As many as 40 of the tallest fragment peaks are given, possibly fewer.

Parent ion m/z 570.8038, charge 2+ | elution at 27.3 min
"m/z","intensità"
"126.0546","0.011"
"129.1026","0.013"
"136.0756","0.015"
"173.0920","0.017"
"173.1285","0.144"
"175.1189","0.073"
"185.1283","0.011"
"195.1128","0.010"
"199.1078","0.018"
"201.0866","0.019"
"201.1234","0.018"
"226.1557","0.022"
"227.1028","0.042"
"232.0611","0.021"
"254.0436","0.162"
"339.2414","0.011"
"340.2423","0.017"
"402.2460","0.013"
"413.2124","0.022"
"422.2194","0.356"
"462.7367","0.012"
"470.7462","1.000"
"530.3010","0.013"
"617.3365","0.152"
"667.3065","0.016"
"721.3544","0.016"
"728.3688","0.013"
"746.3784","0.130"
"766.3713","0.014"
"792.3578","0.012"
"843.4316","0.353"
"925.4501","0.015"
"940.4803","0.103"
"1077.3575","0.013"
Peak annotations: 173.13 a2+ | 175.12 y1+ | 195.11 PP internal | 199.11 PE-CO internal | 201.12 b2+ | 227.10 PE internal | 402.25 y3+ | 413.21 y7-H2O++ | 422.22 y7++ | 470.75 y8++ | 530.30 y4+ | 617.34 y5+ | 667.31 PPESQQ internal | 721.35 b7-H2O+ | 728.37 y6-H2O+ | 746.38 y6+ | 843.43 y7+ | 940.48 y8+
Match: SLPPESQQVR (high, 99%)
Modified residues: none | Formula: C48H81N15O17 | Error: -0.4 ppm | From protein: ADP-ribosylation factor-binding protein GGA1 (GGA1, Q9UJY5) | Residues: 434-443 | Species: Homo sapiens | Order not fixed by the main ion series: S1-L2, Q8-V9

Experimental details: Source organism: Homo sapiens. Note that fragmentation was by HCD.